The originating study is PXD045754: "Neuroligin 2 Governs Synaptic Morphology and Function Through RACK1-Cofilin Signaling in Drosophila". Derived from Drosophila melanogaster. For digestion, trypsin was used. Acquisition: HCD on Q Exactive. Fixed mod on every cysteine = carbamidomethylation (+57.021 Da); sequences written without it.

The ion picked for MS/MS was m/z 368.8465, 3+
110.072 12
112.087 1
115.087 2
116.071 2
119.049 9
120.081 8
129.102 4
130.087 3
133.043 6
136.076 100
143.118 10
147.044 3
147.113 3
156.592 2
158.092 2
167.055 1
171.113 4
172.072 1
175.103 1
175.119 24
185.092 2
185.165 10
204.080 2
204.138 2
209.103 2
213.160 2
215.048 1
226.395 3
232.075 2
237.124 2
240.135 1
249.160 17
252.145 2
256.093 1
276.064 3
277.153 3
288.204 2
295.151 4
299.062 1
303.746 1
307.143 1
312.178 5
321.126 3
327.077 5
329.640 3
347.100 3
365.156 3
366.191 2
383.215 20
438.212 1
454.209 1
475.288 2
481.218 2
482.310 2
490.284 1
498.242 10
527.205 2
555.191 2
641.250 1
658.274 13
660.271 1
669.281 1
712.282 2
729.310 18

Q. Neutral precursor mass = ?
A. Applying (m/z − 1.00728) × 3 yields 1103.518 Da.

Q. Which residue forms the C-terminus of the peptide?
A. Arginine, i.e. R.

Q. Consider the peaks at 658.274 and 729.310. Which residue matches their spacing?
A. Spacing 71.036 -> alanine (A), residue mass 71.037.

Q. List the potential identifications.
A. YLVACDAHR, very high

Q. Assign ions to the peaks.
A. [(110.072, "H immonium"), (112.087, "R-NH3 immonium"), (133.043, "C(cam) immonium"), (136.076, "Y immonium"), (143.118, "internal VA-CO"), (156.592, "y2 2+"), (158.092, "y1-NH3"), (171.113, "internal VA"), (175.119, "y1"), (185.165, "internal LV-CO"), (204.080, "internal AC-CO"), (209.103, "internal AH"), (213.160, "internal LV"), (232.075, "internal AC"), (249.160, "a2"), (276.064, "internal CD"), (277.153, "b2"), (295.151, "y2-NH3"), (312.178, "y2"), (321.126, "y5-NH3 2+"), (329.640, "y5 2+"), (347.100, "internal ACD"), (365.156, "y6 2+"), (366.191, "y3-NH3"), (383.215, "y3"), (481.218, "y4-NH3"), (498.242, "y4"), (641.250, "y5-NH3"), (658.274, "y5"), (712.282, "y6-NH3"), (729.310, "y6")]

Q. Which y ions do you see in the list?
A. y1, y2, y3, y4, y5 and y6.

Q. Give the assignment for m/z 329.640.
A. Peak m/z 329.640 -> y5 2+: the last 5 residues (CDAHR), charge 2+.